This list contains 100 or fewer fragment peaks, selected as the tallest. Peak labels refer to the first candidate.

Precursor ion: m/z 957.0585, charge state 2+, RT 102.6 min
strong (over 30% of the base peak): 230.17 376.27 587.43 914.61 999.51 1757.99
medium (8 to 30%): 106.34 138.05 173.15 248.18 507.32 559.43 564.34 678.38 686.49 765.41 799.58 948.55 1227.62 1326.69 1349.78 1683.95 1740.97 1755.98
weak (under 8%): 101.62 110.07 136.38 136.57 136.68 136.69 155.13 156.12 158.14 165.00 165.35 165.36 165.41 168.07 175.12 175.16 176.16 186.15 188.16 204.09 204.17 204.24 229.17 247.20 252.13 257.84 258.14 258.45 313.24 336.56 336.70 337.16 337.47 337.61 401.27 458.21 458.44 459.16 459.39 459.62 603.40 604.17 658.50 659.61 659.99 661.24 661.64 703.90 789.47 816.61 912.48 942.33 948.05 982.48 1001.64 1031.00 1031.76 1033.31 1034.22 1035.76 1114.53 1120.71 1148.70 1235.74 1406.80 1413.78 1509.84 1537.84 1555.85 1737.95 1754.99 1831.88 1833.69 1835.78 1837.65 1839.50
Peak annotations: {"y1 +K[TMT6plex]": 376.27, "y2 +M": 507.32, "y3 +G": 564.34, "y4 +N": 678.38, "y5 +S": 765.41, "y6 +F": 912.48, "y7 +S": 999.51, "y8 +D": 1114.53, "y9 +L": 1227.62, "y10 +V": 1326.69, "b1 +[TMT6plex]-K[TMT6plex]": 587.43, "b2 +V": 686.49, "b3 +L": 799.58, "b4 +D": 914.61, "b5 +S": 1001.64, "b6 +F": 1148.70, "b7 +S": 1235.74, "b8 +N": 1349.78, "b9 +G": 1406.80, "b9^2+": 703.90, "b10 +M": 1537.84, "y7-NH3": 982.48, "a1": 559.43, "a2": 658.50, "a6": 1120.71, "a10": 1509.84, "parent-H2O^2+": 948.05, "parent-NH3^2+": 948.55, "tag ion": 230.17}
Best candidate: [TMT6plex]-K[TMT6plex]VLDSFSNGMK[TMT6plex]
P(correct): 0.99
Other possibilities: none in contention
Mods: a TMT 6/10/11-plex tag on the N-terminus, a TMT 6/10/11-plex tag on K1 and a TMT 6/10/11-plex tag on K11 | Molecular formula: C77[13C]12H148N17[15N]3O23S | Theoretical neutral mass: 1912.1061 Da | Precursor mass error: -1.9 ppm | Matched intensity: 56% | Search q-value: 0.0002 | Neutral mass: 1912.102 Da

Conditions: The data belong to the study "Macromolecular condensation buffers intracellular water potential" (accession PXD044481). Origin (species): Mus musculus. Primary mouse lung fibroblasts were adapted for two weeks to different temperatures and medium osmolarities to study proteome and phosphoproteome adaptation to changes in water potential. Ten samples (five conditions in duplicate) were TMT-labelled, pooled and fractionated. Conditions of this sample: material: primary lung fibroblasts; tmt channels: control, hypoosmotic, hyperosmotic, low temperature, high temperature (duplicates) mixed in one run. Digestion protease: trypsin. Recorded with HCD fragmentation (instrument: Q Exactive).